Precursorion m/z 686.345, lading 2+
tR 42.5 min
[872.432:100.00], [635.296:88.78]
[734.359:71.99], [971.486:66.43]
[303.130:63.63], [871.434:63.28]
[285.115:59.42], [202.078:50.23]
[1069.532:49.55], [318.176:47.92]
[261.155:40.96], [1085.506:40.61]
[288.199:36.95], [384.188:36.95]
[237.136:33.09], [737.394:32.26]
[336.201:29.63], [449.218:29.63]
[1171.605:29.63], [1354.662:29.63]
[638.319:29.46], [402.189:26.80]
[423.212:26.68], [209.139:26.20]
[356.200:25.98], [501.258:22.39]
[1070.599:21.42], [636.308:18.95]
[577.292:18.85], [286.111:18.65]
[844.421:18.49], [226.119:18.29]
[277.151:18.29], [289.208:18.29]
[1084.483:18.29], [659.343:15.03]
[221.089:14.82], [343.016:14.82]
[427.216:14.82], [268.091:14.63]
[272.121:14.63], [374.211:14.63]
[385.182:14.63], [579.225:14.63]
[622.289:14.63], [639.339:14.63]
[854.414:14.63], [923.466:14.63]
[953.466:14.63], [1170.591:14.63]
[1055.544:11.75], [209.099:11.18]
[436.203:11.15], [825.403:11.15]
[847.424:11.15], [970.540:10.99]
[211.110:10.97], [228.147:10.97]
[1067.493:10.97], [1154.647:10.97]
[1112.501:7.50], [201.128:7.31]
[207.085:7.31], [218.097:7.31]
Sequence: SNTVVHVWMGNK (0.99)
Molecular formula: C60H94N18O17S
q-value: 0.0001
Observed mass: 1370.675 Da
Order not shown by the fragments: S1-N2, N11-K12
Matched peaks: 261.155 -> y2 | 318.176 -> y3 | 449.218 -> y4 | 635.296 -> y5 | 734.359 -> y6 | 871.434 -> y7 | 1170.591 -> y10 | 202.078 -> b2 | 303.130 -> b3 | 402.189 -> b4 | 501.258 -> b5 | 638.319 -> b6 | 737.394 -> b7 | 923.466 -> b8 | 854.414 -> y7-NH3 | 953.466 -> y8-NH3 | 577.292 -> y10-NH3 2+ | 285.115 -> b3-H2O | 384.188 -> b4-H2O | 336.201 -> internal VVH | 423.212 -> internal HVW

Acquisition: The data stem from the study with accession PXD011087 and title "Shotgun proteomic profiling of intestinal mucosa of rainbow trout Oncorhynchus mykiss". Sample origin: Oncorhynchus mykiss. Sample details: material: posterior intestinal mucosa; treatment: Yersinia ruckeri biotype 1 (CSF007-82) bath exposure; time: 3 days post exposure; extract: FASP tryptic digest. Peptides were produced with trypsin as the protease. The mass spectrometer was TripleTOF 5600.